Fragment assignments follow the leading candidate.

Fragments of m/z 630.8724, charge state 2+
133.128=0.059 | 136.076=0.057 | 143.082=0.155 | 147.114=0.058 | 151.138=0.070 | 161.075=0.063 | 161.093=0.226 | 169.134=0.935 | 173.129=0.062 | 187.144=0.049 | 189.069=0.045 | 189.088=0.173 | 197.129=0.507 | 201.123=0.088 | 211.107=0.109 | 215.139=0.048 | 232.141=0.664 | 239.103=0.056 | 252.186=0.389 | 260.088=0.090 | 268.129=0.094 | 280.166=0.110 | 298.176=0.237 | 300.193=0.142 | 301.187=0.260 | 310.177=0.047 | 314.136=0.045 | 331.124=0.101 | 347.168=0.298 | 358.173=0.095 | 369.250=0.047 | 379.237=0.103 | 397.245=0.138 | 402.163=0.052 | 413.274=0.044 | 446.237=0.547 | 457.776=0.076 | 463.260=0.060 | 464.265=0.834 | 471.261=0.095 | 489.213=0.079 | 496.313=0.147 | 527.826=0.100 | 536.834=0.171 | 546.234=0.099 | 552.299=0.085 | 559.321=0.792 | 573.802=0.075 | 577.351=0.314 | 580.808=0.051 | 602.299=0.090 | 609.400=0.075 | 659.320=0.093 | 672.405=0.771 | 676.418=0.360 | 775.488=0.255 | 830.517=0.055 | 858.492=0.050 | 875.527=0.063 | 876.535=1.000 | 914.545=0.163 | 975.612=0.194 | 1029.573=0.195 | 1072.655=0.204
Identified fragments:
- 133.128: y1-H2O
- 151.138: y1
- 161.093: a2
- 189.088: b2
- 252.186: y2
- 268.129: b3-H2O
- 280.166: int. TPV-H2O
- 298.176: int. TPV
- 300.193: int. VTV
- 314.136: int. PDT
- 397.245: int. PVTV
- 413.274: int. TVVL
- 464.265: y4
- 496.313: int. PVTVV
- 527.826: y10-H2O++
- 536.834: y10++
- 577.351: y5
- 609.400: int. PVTVVL
- 676.418: y6
- 775.488: y7
- 876.535: y8
- 975.612: y9
- 1072.655: y10
Peptide: STPVTVVLPDTK(+4.03)
Reliability: 0.99
Modifications: a SILAC label on K12
Chemical formula: C56H93[2H]4N13O19
Precursor mass error: +2.2 ppm
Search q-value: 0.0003
Source protein: 116 kDa U5 small nuclear ribonucleoprotein component (EFTUD2, Q15029)
Residues: 183-194

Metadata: The material is from Homo sapiens. The peptides come from proteins digested with trypsin. The mass spectrometer used was Q Exactive Plus, with HCD as the fragmentation method.